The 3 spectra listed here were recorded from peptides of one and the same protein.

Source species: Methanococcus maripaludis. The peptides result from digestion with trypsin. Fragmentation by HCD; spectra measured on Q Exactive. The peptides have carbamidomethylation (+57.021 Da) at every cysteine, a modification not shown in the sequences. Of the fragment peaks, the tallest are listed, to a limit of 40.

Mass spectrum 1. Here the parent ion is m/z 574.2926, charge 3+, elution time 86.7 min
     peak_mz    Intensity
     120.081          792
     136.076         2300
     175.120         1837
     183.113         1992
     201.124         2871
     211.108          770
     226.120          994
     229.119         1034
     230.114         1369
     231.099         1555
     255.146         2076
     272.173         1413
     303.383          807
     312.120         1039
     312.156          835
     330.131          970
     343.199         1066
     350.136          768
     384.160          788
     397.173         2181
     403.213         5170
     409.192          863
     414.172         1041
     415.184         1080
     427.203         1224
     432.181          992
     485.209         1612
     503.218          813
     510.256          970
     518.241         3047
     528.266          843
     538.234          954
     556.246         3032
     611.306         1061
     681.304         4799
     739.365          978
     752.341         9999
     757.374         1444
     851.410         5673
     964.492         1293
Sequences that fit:
- EVADITQIVAYDMPR (prob. 0.99)
Fragment assignments:
175.120: y1+ +R
272.173: y2+ +P
403.213: y3+ +M
518.241: y4+ +D
681.304: y5+ +Y
752.341: y6+ +A
851.410: y7+ +V
964.492: y8+ +I
229.119: b2+ +EV
415.184: b4+ +AD
528.266: b5+ +I
757.374: b7+ +TQ
255.146: y2-NH3+
211.108: b2-H2O+
397.173: b4-H2O+
510.256: b5-H2O+
611.306: b6-H2O+
739.365: b7-H2O+
201.124: a2+
230.114: internal TQ
343.199: internal ITQ
350.136: internal AYD
136.076: Y immonium

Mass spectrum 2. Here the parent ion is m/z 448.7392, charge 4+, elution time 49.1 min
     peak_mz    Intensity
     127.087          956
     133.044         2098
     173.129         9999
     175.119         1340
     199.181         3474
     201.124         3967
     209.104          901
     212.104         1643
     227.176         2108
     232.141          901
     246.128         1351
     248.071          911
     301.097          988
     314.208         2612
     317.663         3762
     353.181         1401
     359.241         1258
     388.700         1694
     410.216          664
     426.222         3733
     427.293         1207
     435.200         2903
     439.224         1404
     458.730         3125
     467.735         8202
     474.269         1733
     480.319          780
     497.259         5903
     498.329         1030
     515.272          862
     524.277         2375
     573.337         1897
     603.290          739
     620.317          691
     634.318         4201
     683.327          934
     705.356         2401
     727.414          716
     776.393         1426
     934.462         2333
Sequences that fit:
- TVLLASCIGTAAHAGHGR (prob. 0.99)
Fragment assignments:
175.119: y1+ +R
232.141: y2+ +G
426.222: y4+ +GH
497.259: y5+ +A
634.318: y6+ +H
317.663: y6++
705.356: y7+ +A
353.181: y7++
776.393: y8+ +A
388.700: y8++
439.224: y9++ +T
934.462: y10+ +G
467.735: y10++
524.277: y11++ +I
683.327: y14++ +ASC
201.124: b2+ +TV
314.208: b3+ +L
427.293: b4+ +L
498.329: b5+ +A
458.730: y10-H2O++
515.272: y11-H2O++
480.319: b5-H2O+
173.129: a2+
199.181: internal LL-CO
209.104: internal AH
227.176: internal LL
248.071: internal SC
133.044: C(cam) immonium

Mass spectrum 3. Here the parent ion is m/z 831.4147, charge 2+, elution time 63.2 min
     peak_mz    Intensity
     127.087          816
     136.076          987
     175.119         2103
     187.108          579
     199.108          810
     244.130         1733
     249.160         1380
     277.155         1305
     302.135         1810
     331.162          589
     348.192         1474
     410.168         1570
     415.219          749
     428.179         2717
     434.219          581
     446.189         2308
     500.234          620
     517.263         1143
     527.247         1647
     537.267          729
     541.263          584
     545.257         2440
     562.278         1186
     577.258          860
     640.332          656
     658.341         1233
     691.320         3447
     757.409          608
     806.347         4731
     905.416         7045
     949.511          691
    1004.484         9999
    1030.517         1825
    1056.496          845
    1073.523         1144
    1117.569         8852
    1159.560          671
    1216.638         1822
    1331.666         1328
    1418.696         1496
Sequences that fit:
- SGVSDVIVVDEQCVR (prob. 0.99)
Fragment assignments:
175.119: y1+ +R
434.219: y3+ +CV
562.278: y4+ +Q
691.320: y5+ +E
806.347: y6+ +D
905.416: y7+ +V
1004.484: y8+ +V
1117.569: y9+ +I
1216.638: y10+ +V
1331.666: y11+ +D
1418.696: y12+ +S
244.130: b3+ +SGV
331.162: b4+ +S
446.189: b5+ +D
545.257: b6+ +V
658.341: b7+ +I
757.409: b8+ +V
428.179: b5-H2O+
527.247: b6-H2O+
640.332: b7-H2O+
517.263: a6+
187.108: internal VS
302.135: internal VSD
415.219: internal SDVI

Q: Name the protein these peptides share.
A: Acetyl-CoA decarbonylase/synthase complex subunit alpha (cdhA, A0A2L1C7U5).

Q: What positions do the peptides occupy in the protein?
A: TVLLASCIGTAAHAGHGR (103-120), EVADITQIVAYDMPR (208-222), SGVSDVIVVDEQCVR (304-318).

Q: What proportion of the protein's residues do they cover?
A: Coverage by residue: 48 of 780 (6%).